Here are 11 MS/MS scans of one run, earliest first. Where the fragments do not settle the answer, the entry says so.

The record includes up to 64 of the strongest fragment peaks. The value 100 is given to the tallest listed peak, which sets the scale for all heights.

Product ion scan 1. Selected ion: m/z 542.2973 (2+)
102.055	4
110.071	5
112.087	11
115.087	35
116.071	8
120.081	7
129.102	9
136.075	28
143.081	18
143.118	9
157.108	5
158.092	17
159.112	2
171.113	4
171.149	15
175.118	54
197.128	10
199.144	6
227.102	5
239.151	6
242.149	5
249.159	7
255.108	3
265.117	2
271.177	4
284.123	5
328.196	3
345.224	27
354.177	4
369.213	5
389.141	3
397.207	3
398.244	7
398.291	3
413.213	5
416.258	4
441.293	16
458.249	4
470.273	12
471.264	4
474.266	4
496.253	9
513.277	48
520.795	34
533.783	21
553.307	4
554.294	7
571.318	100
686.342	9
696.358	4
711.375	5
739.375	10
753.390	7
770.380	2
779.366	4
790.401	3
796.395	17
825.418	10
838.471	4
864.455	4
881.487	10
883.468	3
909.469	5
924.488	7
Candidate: [Carbamyl]-LRAEPEGLR
Estimated probability: 0.75
Annotated peaks: y1 at 175.118, y3 at 345.224, y4 at 474.266, y5 at 571.318, b4 at 513.277, b6 at 739.375, b7 at 796.395, b8 at 909.469, y1-H2O at 157.108, y1-NH3 at 158.092, y2-NH3 at 271.177, y3-NH3 at 328.196, y5-H2O at 553.307, y5-NH3 at 554.294, y7-H2O at 753.390, b4-NH3 at 496.253, b7-NH3 at 779.366, a1 at 129.102, a6 at 711.375, a8 at 881.487, parent-NH3^2 at 533.783, int. GL-CO at 143.118, int. GL at 171.113, int. EP at 227.102, int. PEG at 284.123, int. PEGL at 397.207, Imm-E at 102.055, Imm-R-NH3 at 112.087

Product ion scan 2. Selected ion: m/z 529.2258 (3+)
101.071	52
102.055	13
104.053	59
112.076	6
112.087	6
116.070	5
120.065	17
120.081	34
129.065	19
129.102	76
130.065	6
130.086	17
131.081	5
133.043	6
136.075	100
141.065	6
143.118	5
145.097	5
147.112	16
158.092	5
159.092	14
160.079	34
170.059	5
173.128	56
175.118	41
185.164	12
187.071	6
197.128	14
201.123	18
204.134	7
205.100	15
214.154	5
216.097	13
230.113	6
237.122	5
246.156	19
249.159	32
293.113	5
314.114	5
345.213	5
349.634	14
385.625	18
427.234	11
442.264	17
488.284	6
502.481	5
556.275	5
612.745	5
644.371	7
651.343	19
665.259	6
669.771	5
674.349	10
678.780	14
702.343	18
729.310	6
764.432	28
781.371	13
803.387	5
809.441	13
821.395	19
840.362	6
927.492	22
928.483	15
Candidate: GATGGLC[Carbamidomethyl]DLTC[Carbamidomethyl]PPTK with a calcium ion in place of two protons (+37.947 Da) (unlocalised)
Estimated probability: 0.40
Annotated peaks: y1 at 147.112, y3 at 345.213, y4 at 442.264, y12^2 at 678.780, y13^2 at 729.310, b2 at 129.065, b3 at 230.113, y1-H2O at 129.102, y1-NH3 at 130.086, y2-NH3^2 at 116.070, y12-H2O^2 at 669.771, a2 at 101.071, Imm-C(cam) at 133.043

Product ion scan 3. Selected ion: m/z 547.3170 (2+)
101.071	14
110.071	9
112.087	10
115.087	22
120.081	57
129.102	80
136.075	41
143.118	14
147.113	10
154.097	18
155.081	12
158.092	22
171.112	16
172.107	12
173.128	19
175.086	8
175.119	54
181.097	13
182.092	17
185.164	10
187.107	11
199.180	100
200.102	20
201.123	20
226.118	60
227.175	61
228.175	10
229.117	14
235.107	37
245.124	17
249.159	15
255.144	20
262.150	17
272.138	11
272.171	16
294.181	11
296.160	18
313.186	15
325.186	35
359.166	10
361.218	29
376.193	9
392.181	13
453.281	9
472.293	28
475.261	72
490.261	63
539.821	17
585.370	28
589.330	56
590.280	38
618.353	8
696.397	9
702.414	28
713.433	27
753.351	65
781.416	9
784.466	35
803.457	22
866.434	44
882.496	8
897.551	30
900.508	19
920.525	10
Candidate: TLTRIM[Oxidation]VSR via the M+1 peak
Estimated probability: 0.70
Annotated peaks: y1 at 175.119, y2 at 262.150, y3 at 361.218, b5 at 585.370, y1-NH3 at 158.092, y2-NH3 at 245.124, Imm-R-NH3 at 112.087

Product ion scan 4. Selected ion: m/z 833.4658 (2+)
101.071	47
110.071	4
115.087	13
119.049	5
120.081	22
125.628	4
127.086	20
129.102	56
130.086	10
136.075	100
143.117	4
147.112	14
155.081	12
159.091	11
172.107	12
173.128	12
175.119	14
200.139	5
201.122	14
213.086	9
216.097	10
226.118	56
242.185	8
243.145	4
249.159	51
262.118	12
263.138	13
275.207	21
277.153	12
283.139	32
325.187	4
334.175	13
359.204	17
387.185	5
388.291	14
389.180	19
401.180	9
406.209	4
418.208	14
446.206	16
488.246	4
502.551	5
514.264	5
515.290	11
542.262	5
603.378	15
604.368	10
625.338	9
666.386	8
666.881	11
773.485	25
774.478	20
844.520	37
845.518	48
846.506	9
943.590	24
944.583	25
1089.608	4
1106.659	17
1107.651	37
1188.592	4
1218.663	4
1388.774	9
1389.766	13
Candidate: YLGPQ[Deamidated]YVAGITNLKK
Estimated probability: 0.55
Other candidates: YLGPQYVAGITNLKK via the M+1 peak, probability 0.25; YLGPQYVAGITN[Deamidated]LKK, probability 0.10
Annotated peaks (first sequence): y1 at 147.112, y2 at 275.207, y3 at 388.291, y5 at 603.378, y7 at 773.485, y8 at 844.520, y9 at 943.590, y10 at 1106.659, y12^2 at 666.881, y13 at 1389.766, b2 at 277.153, b3 at 334.175, y1-H2O at 129.102, y1-NH3 at 130.086, y11-NH3 at 1218.663, b5-H2O at 542.262, a2 at 249.159, Imm-Y at 136.075

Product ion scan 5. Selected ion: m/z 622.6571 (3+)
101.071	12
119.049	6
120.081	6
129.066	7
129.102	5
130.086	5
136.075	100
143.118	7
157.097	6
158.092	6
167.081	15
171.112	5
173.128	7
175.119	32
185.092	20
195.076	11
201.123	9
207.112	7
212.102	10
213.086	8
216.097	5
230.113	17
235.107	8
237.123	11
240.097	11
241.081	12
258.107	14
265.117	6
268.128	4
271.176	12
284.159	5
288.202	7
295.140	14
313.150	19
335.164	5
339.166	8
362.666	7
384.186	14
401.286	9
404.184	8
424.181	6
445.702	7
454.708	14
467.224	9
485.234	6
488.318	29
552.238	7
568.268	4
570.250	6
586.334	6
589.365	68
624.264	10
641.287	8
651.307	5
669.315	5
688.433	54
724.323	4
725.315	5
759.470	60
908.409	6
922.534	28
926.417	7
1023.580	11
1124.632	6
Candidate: no peptide assigned

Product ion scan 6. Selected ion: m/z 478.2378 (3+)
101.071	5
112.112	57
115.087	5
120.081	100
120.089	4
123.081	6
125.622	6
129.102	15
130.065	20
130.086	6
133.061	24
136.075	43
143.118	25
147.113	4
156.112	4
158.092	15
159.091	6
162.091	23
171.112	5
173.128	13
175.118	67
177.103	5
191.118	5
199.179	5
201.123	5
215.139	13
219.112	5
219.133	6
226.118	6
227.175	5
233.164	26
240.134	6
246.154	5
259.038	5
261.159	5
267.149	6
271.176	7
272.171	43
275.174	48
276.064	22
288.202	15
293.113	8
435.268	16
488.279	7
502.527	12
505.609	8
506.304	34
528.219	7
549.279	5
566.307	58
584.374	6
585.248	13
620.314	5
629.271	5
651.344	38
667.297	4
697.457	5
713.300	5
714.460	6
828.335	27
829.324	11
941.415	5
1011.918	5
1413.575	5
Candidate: C[Pyro-carbamidomethyl]LRDGAGDVAFIR
Estimated probability: 0.70
Annotated peaks: y1 at 175.118, y2 at 288.202, y3 at 435.268, y4 at 506.304, b4 at 528.219, b5 at 585.248, b7 at 713.300, b8 at 828.335, y1-NH3 at 158.092, y2-NH3 at 271.176, Imm-F at 120.081

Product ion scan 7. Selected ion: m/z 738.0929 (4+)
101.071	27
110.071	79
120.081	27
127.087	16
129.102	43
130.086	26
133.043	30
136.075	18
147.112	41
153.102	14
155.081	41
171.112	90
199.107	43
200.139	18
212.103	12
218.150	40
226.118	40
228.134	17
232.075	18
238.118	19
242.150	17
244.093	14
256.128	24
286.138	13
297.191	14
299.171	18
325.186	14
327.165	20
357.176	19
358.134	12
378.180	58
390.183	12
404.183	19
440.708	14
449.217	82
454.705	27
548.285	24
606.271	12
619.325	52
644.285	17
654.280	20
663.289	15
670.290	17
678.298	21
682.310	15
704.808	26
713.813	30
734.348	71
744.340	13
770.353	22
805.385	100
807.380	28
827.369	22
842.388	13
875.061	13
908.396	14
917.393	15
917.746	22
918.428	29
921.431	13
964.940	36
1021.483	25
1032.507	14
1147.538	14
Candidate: TPGAVNAC[Carbamidomethyl]HLSC[Carbamidomethyl]SALLQDNIADAVAC[Carbamidomethyl]AK plus a sodium ion in place of a proton (+21.982 Da), site not determined
Estimated probability: 0.90
Annotated peaks: y1 at 147.112, y2 at 218.150, y3 at 378.180, y4 at 449.217, y5 at 548.285, y6 at 619.325, y7 at 734.348, y8 at 805.385, y10 at 1032.507, y17^2 at 921.431, y18^2 at 964.940, y24^3 at 875.061, y26^3 at 917.746, b2 at 199.107, b3 at 256.128, b4 at 327.165, b9 at 908.396, b9^2 at 454.705, b10 at 1021.483, b13^2 at 678.298, b14^2 at 713.813, b15^2 at 770.353, y1-H2O at 129.102, y1-NH3 at 130.086, y2-H2O at 200.139, b3-H2O at 238.118, b14-H2O^2 at 704.808, a2 at 171.112, a3 at 228.134, a4 at 299.171, int. PG-CO at 127.087, int. PG at 155.081, int. PGA at 226.118, int. AC[Carbamidomethyl] at 232.075, int. LQ at 242.150, int. DAV at 286.138, int. PGAV at 325.186, int. ADAV at 357.176, Imm-Q at 101.071, Imm-H at 110.071, Imm-C(cam) at 133.043

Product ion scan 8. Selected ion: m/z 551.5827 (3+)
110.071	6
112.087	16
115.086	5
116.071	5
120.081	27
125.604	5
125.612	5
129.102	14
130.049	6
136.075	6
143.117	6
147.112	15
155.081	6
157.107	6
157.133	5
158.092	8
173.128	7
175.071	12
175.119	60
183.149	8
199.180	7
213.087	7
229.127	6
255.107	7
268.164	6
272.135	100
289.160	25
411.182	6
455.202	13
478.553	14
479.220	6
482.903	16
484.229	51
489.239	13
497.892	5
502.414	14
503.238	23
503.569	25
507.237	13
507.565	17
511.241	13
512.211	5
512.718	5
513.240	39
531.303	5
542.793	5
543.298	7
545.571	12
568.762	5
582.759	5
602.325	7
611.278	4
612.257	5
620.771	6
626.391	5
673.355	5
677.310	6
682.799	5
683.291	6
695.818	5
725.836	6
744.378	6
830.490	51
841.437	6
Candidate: unassigned

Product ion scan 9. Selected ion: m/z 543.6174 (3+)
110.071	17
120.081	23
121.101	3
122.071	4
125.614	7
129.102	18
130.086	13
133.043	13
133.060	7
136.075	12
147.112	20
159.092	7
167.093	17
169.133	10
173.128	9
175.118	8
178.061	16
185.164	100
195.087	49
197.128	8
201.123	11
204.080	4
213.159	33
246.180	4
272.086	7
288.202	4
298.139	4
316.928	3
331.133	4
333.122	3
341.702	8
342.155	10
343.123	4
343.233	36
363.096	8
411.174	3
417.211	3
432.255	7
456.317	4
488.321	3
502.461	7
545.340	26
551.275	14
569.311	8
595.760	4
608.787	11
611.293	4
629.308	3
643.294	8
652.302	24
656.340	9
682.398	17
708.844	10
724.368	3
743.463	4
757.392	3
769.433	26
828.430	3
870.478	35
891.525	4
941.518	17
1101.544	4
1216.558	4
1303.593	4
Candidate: LVLSDC[Carbamidomethyl]ATSHGSLRI
Estimated probability: 0.99
Annotated peaks: y2 at 288.202, y4 at 488.321, y5 at 545.340, y6 at 682.398, y6^2 at 341.702, y7 at 769.433, y8 at 870.478, y9 at 941.518, y10 at 1101.544, y10^2 at 551.275, y11 at 1216.558, y11^2 at 608.787, y12 at 1303.593, y12^2 at 652.302, y13^2 at 708.844, b2 at 213.159, y12-H2O^2 at 643.294, a2 at 185.164, int. HG-CO at 167.093, int. LS-CO at 173.128, int. HG at 195.087, int. LS at 201.123, int. C[Carbamidomethyl]AT at 333.122, int. SDC[Carbamidomethyl] at 363.096, Imm-H at 110.071, Imm-C(cam) at 133.043

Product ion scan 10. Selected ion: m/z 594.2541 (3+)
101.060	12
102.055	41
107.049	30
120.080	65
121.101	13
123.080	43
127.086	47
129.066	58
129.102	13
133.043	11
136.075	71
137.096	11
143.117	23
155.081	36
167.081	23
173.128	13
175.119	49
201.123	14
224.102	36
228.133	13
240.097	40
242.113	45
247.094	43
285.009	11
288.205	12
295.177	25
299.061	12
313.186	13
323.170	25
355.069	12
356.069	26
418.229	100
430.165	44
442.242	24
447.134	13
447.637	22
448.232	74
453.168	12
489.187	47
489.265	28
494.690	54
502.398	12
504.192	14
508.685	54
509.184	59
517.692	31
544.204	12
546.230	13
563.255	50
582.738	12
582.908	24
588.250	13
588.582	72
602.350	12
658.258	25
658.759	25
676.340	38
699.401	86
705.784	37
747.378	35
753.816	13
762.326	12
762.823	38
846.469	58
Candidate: EQLGEFYEALDC[Carbamidomethyl]LR with a calcium ion in place of two protons (+37.947 Da) (unlocalised)
Estimated probability: 0.90
Annotated peaks: y1 at 175.119, y2 at 288.205, y3 at 448.232, y4 at 563.255, y5 at 676.340, y6 at 747.378, y11^2 at 705.784, y12^2 at 762.326, y4-NH3 at 546.230, y12-NH3^2 at 753.816, b2-H2O at 240.097, a1 at 102.055, parent-H2O^3 at 588.250, parent-NH3^3 at 588.582, Imm-F at 120.080, Imm-C(cam) at 133.043, Imm-Y at 136.075

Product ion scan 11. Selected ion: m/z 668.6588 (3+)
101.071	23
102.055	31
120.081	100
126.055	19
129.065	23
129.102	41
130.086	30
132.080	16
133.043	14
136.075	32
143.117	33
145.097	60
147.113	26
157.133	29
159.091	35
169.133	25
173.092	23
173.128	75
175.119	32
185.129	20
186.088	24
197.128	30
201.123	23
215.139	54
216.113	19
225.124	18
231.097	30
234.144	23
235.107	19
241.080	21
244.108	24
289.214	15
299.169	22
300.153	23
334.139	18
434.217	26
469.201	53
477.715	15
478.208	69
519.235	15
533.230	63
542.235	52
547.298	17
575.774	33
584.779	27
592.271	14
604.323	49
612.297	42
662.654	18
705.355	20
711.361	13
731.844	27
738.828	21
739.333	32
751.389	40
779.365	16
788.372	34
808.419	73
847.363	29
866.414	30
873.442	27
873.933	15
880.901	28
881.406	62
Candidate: EEGLILFDQIPVSSGFSK plus a calcium ion in place of two protons (+37.947 Da), site not determined
Estimated probability: 0.40
Annotated peaks: y1 at 147.113, y2 at 234.144, y6 at 612.297, y7 at 711.361, y8 at 808.419, y13^2 at 731.844, y16^2 at 873.442, y1-H2O at 129.102, y1-NH3 at 130.086, b2-H2O at 241.080, a1 at 102.055, a2 at 231.097, parent-H2O^3 at 662.654, int. EGL at 300.153, Imm-Q at 101.071, Imm-F at 120.081

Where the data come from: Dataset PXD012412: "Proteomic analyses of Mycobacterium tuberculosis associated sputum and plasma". Species listed for the study: Mycobacterium tuberculosis and Homo sapiens. Sample conditions: extract: FASP tryptic digest. Digestion protease: trypsin. How were the spectra acquired? On Q Exactive, using HCD.